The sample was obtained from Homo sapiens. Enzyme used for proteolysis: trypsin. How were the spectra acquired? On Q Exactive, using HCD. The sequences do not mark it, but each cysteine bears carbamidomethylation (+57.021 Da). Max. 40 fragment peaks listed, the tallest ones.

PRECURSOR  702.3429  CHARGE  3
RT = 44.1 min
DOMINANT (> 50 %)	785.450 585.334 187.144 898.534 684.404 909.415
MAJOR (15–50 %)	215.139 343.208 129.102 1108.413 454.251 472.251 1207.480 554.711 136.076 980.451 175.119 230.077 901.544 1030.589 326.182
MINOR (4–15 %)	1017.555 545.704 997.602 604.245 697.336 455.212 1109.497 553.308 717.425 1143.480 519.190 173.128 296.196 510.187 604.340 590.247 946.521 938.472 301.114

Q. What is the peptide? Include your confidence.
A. NDAGM(+15.99)RECSAVLTVLEPAR [99%]

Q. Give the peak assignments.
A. 175.119 -> y1; 343.208 -> y3; 472.251 -> y4; 585.334 -> y5; 684.404 -> y6; 785.450 -> y7; 898.534 -> y8; 997.602 -> y9; 938.472 -> y17^2+; 230.077 -> b2; 301.114 -> b3; 519.190 -> b9^2+; 1108.413 -> b10; 554.711 -> b10^2+; 1207.480 -> b11; 604.245 -> b11^2+; 326.182 -> y3-17; 510.187 -> b9-18^2+; 545.704 -> b10-18^2+; 1143.480 -> b11-64; 187.144 -> int LT-28; 215.139 -> int LT